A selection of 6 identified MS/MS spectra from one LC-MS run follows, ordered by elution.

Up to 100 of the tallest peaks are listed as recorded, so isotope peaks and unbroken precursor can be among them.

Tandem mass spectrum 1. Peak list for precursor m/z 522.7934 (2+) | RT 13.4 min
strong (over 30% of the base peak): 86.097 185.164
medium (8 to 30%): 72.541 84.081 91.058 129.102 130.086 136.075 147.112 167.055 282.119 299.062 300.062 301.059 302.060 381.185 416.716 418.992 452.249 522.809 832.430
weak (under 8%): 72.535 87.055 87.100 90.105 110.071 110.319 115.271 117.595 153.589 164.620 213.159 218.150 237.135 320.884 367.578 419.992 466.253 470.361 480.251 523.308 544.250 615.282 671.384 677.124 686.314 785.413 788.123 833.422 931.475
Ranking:
1. IVGSHVYAAK | 0.99
Formula: C48H77N13O13; Precursor mass error: -4.0 ppm; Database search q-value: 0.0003; Protein's organism: Nitrospira moscoviensis; Order taken from the database: G3-V6, Y7-A8
Annotation: 86.097 immonium L/I, 185.164 a2, 147.112 y1, 129.102 y1-H2O, 832.430 y8, 130.086 y1-NH3, 84.081 immonium K-NH3, 381.185 int(VGSH), 452.249 y4, 136.075 immonium Y, 416.716 y8^2, 282.119 int(GSH), 213.159 b2, 110.071 immonium H, 218.150 y2, 87.100 immonium L/I+i, 237.135 int(HV), 466.253 y9^2

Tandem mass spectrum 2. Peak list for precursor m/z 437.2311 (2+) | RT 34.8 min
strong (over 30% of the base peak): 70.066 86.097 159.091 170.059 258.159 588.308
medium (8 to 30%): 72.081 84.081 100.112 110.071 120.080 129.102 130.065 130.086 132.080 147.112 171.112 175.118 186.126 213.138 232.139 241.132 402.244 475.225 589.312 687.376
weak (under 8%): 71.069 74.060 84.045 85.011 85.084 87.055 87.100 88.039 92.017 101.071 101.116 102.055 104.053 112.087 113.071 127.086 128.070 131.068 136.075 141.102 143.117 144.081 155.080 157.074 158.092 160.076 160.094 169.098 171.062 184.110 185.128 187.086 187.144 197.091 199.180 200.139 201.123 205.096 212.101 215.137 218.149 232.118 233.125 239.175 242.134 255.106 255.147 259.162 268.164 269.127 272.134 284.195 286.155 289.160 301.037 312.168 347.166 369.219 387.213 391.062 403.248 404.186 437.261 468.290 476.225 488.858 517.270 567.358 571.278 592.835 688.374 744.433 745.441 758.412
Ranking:
1. WVADLNR | 0.99
Formula: C39H60N12O11; Precursor mass error: -3.2 ppm; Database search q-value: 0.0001; Protein's organism: Nitrospira moscoviensis; Order taken from the database: none
Annotation: 86.097 immonium L/I, 159.091 immonium W, 588.308 y5, 258.159 a2, 175.118 y1, 402.244 y3, 72.081 immonium V, 687.376 y6, 589.312 y5+i, 272.134 y2-NH3, 87.100 immonium L/I+i, 517.270 y4, 112.087 immonium R-NH3, 688.374 y6+i, 158.092 y1-NH3, 259.162 a2+i, 87.055 immonium N, 289.160 y2, 403.248 y3+i, 571.278 y5-NH3, 286.155 b2, 160.094 immonium W+i, 88.039 immonium D

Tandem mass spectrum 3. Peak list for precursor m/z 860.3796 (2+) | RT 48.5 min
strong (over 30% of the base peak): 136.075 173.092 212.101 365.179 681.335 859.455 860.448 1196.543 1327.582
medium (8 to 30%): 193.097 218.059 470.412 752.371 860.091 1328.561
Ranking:
1. ATGYMGGGC(+57.02)LAGTNYAR | 0.90
Formula: C71H110N22O24S2; Precursor mass error: -3.4 ppm; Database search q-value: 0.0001; Protein's organism: Nitrospira moscoviensis; Order taken from the database: A1-T2, G3-Y4, G6-L10, G12-R17
Annotation: 1196.543 y12, 136.075 immonium Y, 212.101 b3-H2O, 681.335 y6, 1327.582 y13, 173.092 b2, 752.371 y7, 218.059 int(GC(+57.02))

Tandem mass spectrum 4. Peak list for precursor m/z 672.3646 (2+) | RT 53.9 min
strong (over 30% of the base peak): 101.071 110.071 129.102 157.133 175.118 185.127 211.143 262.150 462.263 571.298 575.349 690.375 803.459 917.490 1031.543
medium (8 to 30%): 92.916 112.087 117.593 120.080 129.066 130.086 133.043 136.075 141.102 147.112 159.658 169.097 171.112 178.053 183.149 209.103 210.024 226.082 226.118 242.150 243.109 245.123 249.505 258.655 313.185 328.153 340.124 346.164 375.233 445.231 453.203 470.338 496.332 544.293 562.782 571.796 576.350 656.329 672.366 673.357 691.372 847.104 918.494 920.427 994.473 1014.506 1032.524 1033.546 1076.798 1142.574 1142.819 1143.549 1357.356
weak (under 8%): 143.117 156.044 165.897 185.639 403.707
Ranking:
1. ALQNNLDISISR | 0.99
Formula: C56H98N18O20; Precursor mass error: -4.3 ppm; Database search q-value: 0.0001; Protein's organism: Nitrospira moscoviensis; Order taken from the database: A1-L2
Annotation: 157.133 a2, 101.071 immonium Q, 690.375 y6, 575.349 y5, 462.263 y4, 175.118 y1, 1031.543 y9, 185.127 b2, 803.459 y7, 262.150 y2, 571.298 y10-H2O^2, 576.350 y5+i, 1142.574 y10-NH3, 571.796 y10-H2O^2+i, 242.150 int(LQ), 375.233 y3, 243.109 int(QN), 672.366 precursor^2, 112.087 immonium R-NH3, 313.185 b3, 245.123 y2-NH3

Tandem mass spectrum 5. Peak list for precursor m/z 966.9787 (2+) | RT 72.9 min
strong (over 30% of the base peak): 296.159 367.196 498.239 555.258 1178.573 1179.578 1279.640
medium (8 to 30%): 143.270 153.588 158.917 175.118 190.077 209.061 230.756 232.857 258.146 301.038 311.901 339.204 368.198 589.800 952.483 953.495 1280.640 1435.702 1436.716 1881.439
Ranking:
1. (-17.03)-QIAAMGVTPEQAAHEIQR | 0.90
Formula: C82H133N25O27S; Precursor mass error: -4.9 ppm; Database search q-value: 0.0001; Protein's organism: Nitrospira moscoviensis; Order taken from the database: Q1-A3, P9-E10, Q11-Q17
Annotation: 367.196 b4, 1178.573 y10, 1179.578 y10+i, 1279.640 y11, 296.159 b3, 555.258 b6, 498.239 b5, 589.800 y10^2, 1435.702 y13, 368.198 b4+i, 1280.640 y11+i, 1436.716 y13+i, 952.483 y8, 258.146 int(GVT), 175.118 y1, 953.495 y8+i

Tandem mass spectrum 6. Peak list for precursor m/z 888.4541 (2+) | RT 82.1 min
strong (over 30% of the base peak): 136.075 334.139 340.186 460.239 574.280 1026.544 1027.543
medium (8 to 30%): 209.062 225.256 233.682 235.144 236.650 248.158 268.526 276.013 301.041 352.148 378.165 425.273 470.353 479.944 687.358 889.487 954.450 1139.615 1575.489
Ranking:
1. STYVDALPELINPDTK | 0.90
Formula: C79H126N18O28; Precursor mass error: -3.0 ppm; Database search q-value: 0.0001; Protein's organism: Nitrospira moscoviensis; Order taken from the database: S1-Y3, V4-A6, P8-L10, P13-D14, T15-K16
Annotation: 136.075 immonium Y, 1026.544 y9, 460.239 y4, 334.139 b3-H2O, 574.280 y5, 1027.543 y9+i, 340.186 int(LPE), 248.158 y2, 378.165 int(YVD), 687.358 y6, 352.148 b3, 1139.615 y10

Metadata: The sample originates from Nitrospira moscoviensis. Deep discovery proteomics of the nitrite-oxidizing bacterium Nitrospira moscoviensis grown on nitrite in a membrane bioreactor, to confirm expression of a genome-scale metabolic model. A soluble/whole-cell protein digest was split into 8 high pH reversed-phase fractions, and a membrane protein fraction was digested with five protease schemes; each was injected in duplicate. Conditions of this sample: run type: fraction series; strain: M-1; genome: NZ_CP011801.1; material: cells; medium: NOB mineral salts medium with nitrite; setting: membrane bioreactor, steady state; extract: soluble protein fraction, high pH reversed-phase fractionated; fraction: high pH fraction 4. Peptides were generated by digestion with trypsin. The instrument was Q Exactive.